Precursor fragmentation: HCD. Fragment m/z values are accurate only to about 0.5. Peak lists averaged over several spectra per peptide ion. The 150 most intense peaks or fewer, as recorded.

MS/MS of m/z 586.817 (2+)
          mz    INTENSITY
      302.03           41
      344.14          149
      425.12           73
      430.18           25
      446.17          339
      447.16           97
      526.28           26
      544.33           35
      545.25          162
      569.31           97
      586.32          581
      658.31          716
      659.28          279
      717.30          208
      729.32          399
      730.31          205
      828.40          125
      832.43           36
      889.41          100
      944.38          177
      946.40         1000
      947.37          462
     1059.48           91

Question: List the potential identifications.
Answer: {"LLGGDTAAVAER": "99%"}

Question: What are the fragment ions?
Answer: 545.25 is y5, 717.30 is y7, 832.43 is y8, 889.41 is y9, 946.40 is y10, 947.37 is y10 isotope, 1059.48 is y11

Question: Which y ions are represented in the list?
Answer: y5, y7, y8, y9, y10 and y11.

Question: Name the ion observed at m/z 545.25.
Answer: The ion observed at m/z 545.25 is y5. It represents the last 5 residues (AVAER), charge 1+.